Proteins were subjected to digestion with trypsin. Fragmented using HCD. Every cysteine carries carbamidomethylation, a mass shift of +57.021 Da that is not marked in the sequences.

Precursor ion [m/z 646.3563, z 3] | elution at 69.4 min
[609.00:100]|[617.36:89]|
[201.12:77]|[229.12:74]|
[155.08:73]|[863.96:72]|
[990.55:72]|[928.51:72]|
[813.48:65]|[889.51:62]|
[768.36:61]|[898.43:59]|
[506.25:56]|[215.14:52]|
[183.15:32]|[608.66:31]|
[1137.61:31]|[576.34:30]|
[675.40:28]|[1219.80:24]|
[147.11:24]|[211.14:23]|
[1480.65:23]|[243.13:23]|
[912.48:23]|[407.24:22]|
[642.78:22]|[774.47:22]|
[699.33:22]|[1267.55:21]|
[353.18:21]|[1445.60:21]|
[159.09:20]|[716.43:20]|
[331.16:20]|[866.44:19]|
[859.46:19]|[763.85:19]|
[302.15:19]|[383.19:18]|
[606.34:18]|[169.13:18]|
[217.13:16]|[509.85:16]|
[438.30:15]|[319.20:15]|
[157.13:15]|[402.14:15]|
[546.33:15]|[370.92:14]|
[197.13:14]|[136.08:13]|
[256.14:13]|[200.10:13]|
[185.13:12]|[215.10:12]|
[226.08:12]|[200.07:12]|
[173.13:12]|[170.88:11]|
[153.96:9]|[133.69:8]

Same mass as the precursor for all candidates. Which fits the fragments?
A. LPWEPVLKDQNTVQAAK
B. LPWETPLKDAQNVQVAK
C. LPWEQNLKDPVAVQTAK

C; LPWEQNLKDPVAVQTAK.

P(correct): 99%
Identified fragments:
m/z 147.11: y1
m/z 159.09: Imm-W
m/z 183.15: a2
m/z 201.12: y2-NH3
m/z 211.14: b2
m/z 319.20: y3
m/z 383.19: int(DPVA)
m/z 407.24: y8++
m/z 546.33: y5
m/z 576.34: y11-H2O++
m/z 608.66: y16+++
m/z 617.36: y6
m/z 716.43: y7
m/z 768.36: b6
m/z 813.48: y8
m/z 863.96: y15++
m/z 912.48: y16++
m/z 928.51: y9